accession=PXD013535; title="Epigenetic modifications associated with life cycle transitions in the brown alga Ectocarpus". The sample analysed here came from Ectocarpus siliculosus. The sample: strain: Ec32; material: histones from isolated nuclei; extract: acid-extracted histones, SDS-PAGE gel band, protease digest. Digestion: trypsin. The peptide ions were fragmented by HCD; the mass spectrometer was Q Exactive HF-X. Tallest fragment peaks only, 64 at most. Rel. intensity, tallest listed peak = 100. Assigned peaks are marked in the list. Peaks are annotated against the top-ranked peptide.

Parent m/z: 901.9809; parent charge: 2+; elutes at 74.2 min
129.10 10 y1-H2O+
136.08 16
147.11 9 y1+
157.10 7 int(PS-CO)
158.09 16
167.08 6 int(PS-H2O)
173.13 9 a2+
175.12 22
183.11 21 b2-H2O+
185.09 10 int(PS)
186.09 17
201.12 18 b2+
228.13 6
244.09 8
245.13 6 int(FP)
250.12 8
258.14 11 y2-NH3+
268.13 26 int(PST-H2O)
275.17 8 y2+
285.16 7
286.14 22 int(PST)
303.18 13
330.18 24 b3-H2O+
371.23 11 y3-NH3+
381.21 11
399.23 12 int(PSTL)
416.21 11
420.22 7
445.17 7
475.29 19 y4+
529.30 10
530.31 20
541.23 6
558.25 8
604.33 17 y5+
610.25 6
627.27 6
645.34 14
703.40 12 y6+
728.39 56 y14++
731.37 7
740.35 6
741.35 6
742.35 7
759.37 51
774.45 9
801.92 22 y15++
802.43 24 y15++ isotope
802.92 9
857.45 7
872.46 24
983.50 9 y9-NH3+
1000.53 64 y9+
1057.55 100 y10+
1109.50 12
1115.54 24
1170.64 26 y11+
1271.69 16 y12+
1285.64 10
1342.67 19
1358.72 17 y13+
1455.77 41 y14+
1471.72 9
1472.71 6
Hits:
- VTFPSTLGPEAVESLQK [99%]
Modified residues: none; Molecular formula: C81H131N19O27; Protein: Heat shock protein 40 (Hsp, D7FQK4); Observed mass: 1801.947 Da; Stretches of unproven order: V1-T2, P9-A11, S14-L15
Probably co-isolated: NASDGISLVQTM[+15.9949]EGGLDQINDNLQR/3 at m/z 902.10, with y1+ 175.12, b2+ 186.09, y2+ 303.18, b5+ 445.17, y6+ 759.37, y7+ 872.46, y9+ 1115.54, y11+ 1285.64, y13+ 1471.72